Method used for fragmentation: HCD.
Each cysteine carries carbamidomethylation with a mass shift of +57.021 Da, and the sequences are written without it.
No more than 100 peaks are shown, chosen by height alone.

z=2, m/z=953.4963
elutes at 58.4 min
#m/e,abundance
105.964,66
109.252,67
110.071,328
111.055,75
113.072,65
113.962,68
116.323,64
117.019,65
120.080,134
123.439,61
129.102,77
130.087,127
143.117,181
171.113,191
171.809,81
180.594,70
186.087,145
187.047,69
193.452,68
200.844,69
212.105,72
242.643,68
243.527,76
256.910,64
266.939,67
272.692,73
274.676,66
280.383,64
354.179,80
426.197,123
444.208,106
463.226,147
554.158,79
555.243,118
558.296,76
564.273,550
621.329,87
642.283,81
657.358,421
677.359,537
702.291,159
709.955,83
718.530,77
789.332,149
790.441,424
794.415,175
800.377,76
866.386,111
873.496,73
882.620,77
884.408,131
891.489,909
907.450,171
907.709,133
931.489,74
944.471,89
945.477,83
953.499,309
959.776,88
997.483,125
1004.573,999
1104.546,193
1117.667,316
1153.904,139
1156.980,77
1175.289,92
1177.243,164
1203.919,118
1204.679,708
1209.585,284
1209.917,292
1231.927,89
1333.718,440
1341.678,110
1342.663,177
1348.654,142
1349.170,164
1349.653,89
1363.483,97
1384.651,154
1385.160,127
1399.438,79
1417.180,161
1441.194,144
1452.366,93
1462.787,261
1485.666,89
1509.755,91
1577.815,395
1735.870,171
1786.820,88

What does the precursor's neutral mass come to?
Applying (m/z − 1.00728) × 2 yields 1904.978 Da.

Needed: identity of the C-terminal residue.
The residue is asparagine (N).

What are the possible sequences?
GLGTDEESILTLLTSRSN [99%]

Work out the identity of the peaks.
143.12 is a2; 171.11 is b2; 426.20 is b5-H2O; 444.21 is b5; 463.23 is y4; 555.24 is b6-H2O; 564.27 is y5; 677.36 is y6; 702.29 is b7; 789.33 is b8; 790.44 is y7; 884.41 is b9-H2O; 891.49 is y8; 997.48 is b10-H2O; 1004.57 is y9; 1117.67 is y10; 1204.68 is y11; 1333.72 is y12; 1462.79 is y13; 1577.82 is y14; 1735.87 is y16

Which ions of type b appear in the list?
b2, b5, b7 and b8.

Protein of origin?
Annexin A5 (ANXA5, P08758), residues 30 to 47.

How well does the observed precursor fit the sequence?
Since the calculated m/z is 953.4918, the error works out to +4.7 ppm.